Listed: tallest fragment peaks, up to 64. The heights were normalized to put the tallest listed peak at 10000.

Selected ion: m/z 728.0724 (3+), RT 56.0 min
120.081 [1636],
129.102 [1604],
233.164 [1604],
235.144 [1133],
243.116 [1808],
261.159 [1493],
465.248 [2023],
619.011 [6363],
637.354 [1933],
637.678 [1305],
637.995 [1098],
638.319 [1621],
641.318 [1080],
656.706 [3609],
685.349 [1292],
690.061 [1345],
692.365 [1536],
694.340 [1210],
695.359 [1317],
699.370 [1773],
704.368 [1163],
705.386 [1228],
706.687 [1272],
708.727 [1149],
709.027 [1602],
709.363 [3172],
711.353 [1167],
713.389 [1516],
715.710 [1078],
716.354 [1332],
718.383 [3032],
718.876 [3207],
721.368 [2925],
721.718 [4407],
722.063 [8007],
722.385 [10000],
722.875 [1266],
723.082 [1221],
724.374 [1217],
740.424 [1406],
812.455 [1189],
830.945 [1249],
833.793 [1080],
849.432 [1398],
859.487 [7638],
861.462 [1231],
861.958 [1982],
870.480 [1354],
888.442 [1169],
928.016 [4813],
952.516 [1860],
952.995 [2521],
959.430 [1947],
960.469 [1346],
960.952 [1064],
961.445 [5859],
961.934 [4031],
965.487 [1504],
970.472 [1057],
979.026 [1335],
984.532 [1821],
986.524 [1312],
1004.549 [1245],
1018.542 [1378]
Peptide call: DVLHGVFNYLAKHDVLTLK
ID confidence: about even, 60%
Other possibilities: nothing close
Observed mass: 2181.195 Da
Assigned peaks: 722.385 = parent-NH3+++, 722.063 = parent-H2O+++, 859.487 = y15++, 619.011 = y16+++, 928.016 = y16++, 656.706 = y17+++, 952.995 = b17-H2O++, 465.248 = b4, 120.081 = Imm-F, 129.102 = y1-H2O, 1018.542 = b18++

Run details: Sample details: run type: standard. Fragmented by HCD. Source: synthetic peptides.